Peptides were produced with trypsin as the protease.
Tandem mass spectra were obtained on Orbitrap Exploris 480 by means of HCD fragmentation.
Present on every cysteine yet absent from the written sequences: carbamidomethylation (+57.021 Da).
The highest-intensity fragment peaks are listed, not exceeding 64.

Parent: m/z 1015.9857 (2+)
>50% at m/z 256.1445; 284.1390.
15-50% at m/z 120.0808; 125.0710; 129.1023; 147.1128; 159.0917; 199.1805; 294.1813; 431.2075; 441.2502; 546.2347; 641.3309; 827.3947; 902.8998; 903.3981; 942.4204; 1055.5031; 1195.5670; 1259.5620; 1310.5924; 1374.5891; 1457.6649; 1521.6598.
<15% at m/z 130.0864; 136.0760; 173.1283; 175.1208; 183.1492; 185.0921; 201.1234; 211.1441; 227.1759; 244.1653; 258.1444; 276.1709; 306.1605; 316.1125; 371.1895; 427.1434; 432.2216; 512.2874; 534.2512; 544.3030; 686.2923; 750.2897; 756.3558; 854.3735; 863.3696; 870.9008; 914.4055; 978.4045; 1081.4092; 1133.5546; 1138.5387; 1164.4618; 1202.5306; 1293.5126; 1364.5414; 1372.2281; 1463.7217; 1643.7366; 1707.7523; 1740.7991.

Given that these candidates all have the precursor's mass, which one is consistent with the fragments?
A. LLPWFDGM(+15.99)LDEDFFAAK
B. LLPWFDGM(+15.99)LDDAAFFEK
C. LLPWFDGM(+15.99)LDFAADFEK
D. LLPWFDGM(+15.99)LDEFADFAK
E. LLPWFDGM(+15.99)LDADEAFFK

LLPWFDGM(+15.99)LDADEAFFK, candidate E. Ion matches (b and y): 12 for A, 13 for B, 12 for C, 12 for D and 17 for E.

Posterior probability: 0.99
Interpreted peaks: 120.0808 [imm(F)], 129.1023 [y1-H2O], 130.0864 [y1-NH3], 147.1128 [y1], 159.0917 [imm(W)], 183.1492 [internal LP-CO], 199.1805 [a2], 211.1441 [internal LP], 227.1759 [b2], 256.1445 [internal PW-CO], 276.1709 [y2-H2O], 284.1390 [internal PW], 294.1813 [y2], 316.1125 [internal ADE], 431.2075 [internal PWF], 441.2502 [y3], 512.2874 [y4], 546.2347 [internal PWFD], 641.3309 [y5], 750.2897 [internal PWFDGM(+15.99)], 756.3558 [y6], 827.3947 [y7], 854.3735 [y14²⁺], 870.9008 [y15-CH4SO²⁺], 902.8998 [y15²⁺], 903.3981 [y15²⁺ isotope], 942.4204 [y8], 1055.5031 [y9], 1138.5387 [y10-CH4SO], 1195.5670 [y11-CH4SO], 1202.5306 [y10], 1259.5620 [y11], 1310.5924 [y12-CH4SO], 1374.5891 [y12], 1457.6649 [y13-CH4SO], 1521.6598 [y13], 1643.7366 [y14-CH4SO], 1707.7523 [y14], 1740.7991 [y15-CH4SO]